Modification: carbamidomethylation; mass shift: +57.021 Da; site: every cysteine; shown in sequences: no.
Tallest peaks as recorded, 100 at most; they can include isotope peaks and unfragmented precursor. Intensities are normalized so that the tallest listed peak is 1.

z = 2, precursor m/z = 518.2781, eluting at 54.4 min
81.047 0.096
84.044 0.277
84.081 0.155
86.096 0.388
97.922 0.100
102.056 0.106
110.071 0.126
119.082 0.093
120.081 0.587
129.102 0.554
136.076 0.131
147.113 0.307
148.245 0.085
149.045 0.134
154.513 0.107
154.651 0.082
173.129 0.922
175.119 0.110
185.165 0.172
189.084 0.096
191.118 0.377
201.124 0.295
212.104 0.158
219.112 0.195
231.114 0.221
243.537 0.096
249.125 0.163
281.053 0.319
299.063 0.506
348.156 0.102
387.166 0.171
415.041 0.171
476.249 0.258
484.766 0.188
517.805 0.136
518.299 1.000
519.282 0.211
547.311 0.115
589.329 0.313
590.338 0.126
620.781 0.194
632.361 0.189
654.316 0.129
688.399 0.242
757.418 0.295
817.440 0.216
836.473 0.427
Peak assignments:
mz,ion
84.044,Imm-E-H2O
86.096,Imm-L/I
102.056,Imm-E
120.081,Imm-F
175.119,y1+
191.118,a2+
219.112,b2+
348.156,b3+
476.249,y4+
589.329,y5+
590.338,y5+ iso1
688.399,y6+
817.440,y7+
Candidates:
1. AFEVIATER, 99%
Elemental formula: C46H74N12O15
Precursor mass error: +1.9 ppm
Share of listed intensity explained: 29%
Bond coverage: 5 of 8
Source protein: Protein CBFA2T2 (CBFA2T2, O43439)
Residues: 467-475
Organism: Homo sapiens
Residues the ladder does not order: A1-F2, A6-E8

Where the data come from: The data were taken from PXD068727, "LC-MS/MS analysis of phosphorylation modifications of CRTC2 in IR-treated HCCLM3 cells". Taxonomy: Homo sapiens. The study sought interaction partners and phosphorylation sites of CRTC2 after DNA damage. The sample: strain: HCCLM3; material: cells; treatment: ionizing irradiation; extract: CRTC2 pull-down, tryptic digest. Digestion enzyme: trypsin. Instrument: Orbitrap Eclipse (fragmentation by HCD).